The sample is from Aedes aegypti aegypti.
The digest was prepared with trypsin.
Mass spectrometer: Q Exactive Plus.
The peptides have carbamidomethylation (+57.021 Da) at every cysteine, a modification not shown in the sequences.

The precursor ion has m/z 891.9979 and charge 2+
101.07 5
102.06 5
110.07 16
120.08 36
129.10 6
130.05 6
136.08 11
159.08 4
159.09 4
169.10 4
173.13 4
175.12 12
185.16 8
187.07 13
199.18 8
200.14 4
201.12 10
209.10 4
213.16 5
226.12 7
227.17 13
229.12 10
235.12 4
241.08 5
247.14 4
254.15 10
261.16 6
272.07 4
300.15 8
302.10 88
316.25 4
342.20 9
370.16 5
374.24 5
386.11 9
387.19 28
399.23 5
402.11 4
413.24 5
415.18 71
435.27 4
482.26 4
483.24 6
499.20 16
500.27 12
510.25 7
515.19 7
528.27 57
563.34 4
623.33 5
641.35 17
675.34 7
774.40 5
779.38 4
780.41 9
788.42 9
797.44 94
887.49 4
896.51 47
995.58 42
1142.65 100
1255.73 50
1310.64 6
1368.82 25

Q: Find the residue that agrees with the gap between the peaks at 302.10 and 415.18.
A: Measured gap 113.08 versus residue mass 113.08: a match to leucine or isoleucine (L/I).

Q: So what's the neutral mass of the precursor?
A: Multiplying (m/z − 1.00728) by 2 gives a neutral mass of 1781.981 Da.

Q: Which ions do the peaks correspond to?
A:
| m/z | ion |
|---|---|
| 175.12 | y(1) +R |
| 435.27 | y(3) +FI |
| 797.44 | y(6) +PHQ |
| 896.51 | y(7) +V |
| 995.58 | y(8) +V |
| 1142.65 | y(9) +F |
| 1255.73 | y(10) +I |
| 1368.82 | y(11) +L |
| 187.07 | b(2) +DA |
| 302.10 | b(3) +D |
| 415.18 | b(4) +I |
| 528.27 | b(5) +L |
| 641.35 | b(6) +I |
| 788.42 | b(7) +F |
| 887.49 | b(8) +V |
| 780.41 | y(6)-NH3 |
| 510.25 | b(5)-H2O |
| 623.33 | b(6)-H2O |
| 159.08 | a(2) |
| 387.19 | a(4) |
| 500.27 | a(5) |
| 199.18 | internal-IL-CO |
| 201.12 | internal-DI-CO |
| 227.17 | internal-IL |
| 229.12 | internal-DI |
| 235.12 | internal-PH |
| 247.14 | internal-FV |
| 261.16 | internal-IF |
| 300.15 | internal-ADI |
| 342.20 | internal-DIL |
| 374.24 | internal-LIF |
| 413.24 | internal-ADIL |
| 101.07 | immonium Q |
| 110.07 | immonium H |
| 120.08 | immonium F |

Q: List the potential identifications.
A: DADILIFVVPHQFIR
ID confidence: almost certain

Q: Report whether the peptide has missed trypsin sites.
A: None.

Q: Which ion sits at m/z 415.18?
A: The identity of the m/z 415.18 peak is b(4): the first 4 residues (DADI), charge 1+.